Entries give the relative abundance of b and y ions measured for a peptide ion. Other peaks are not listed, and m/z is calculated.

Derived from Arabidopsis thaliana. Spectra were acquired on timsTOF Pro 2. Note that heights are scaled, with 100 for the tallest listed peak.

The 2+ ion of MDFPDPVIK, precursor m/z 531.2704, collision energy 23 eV
247.075	85	b2
456.318	100	y4
571.345	59	y5
668.398	68	y6
815.466	50	y7
930.493	35	y8

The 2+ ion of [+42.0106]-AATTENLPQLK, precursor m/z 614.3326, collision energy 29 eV
485.308	36	y4
598.392	93	y5
712.435	27	y6
743.357	22	b7
942.525	100	y8
1043.573	33	y9

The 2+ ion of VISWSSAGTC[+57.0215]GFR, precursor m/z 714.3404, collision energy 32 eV
486.271	57	b4
640.287	82	y5
660.335	56	b6
697.309	100	y6
768.346	34	y7
855.378	73	y8
942.410	73	y9
1128.489	47	y10
1215.521	25	y11

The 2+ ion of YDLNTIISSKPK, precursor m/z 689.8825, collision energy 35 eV
279.098	100	b2
372.261	82	y3
392.182	78	b3
506.225	31	b4
546.325	74	y5
607.272	54	b5
659.409	67	y6
720.356	44	b6
772.493	38	y7
873.540	28	y8
987.583	42	y9
1100.667	41	y10
1215.694	11	y11

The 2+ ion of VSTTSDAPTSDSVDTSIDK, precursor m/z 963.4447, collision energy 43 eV
389.203	100	b4
462.256	66	y4
476.235	63	b5
563.304	52	y5
591.262	50	b6
662.299	59	b7
678.330	81	y6
1066.490	87	y10
1167.538	46	y11
1248.559	15	b13
1264.590	74	y12
1335.627	37	y13
1450.654	59	y14
1537.686	25	y15
1551.666	39	b16

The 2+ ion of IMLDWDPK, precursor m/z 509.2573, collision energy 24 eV
244.166	46	y2
473.243	38	b4
545.272	80	y4
660.299	50	y5
773.383	100	y6
774.349	41	b6
904.423	61	y7

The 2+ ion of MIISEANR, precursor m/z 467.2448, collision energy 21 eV
245.132	38	b2
489.242	29	y4
574.291	49	b5
576.274	29	y5
689.358	100	y6
802.442	22	y7